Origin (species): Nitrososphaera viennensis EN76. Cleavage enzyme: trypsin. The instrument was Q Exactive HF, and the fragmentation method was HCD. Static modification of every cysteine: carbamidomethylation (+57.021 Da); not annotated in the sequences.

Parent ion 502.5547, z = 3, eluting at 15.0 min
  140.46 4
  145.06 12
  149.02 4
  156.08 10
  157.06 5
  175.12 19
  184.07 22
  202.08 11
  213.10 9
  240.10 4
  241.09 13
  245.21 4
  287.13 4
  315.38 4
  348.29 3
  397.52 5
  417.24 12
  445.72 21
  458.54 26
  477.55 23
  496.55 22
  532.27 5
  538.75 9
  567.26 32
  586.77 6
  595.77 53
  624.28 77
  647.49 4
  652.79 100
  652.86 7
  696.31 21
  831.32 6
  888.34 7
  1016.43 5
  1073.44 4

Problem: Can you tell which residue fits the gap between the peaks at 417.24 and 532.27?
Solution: Gap of 115.03 observed, consistent with residue mass 115.03 for aspartate (D).

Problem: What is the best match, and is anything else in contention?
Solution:
1. GGSGGGGGESRDDIER: 0.99

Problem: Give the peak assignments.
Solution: 652.79 = y13++; 624.28 = y12++; 595.77 = y11++; 567.26 = y10++; 184.07 = b3-H2O; 496.55 = p-H2O+++; 445.72 = y7++; 696.31 = y14++; 175.12 = y1; 241.09 = b4-H2O; 145.06 = internal-GS; 417.24 = y3; 202.08 = b3; 538.75 = y9++; 586.77 = y11-H2O++; 532.27 = y4; 287.13 = y2-NH3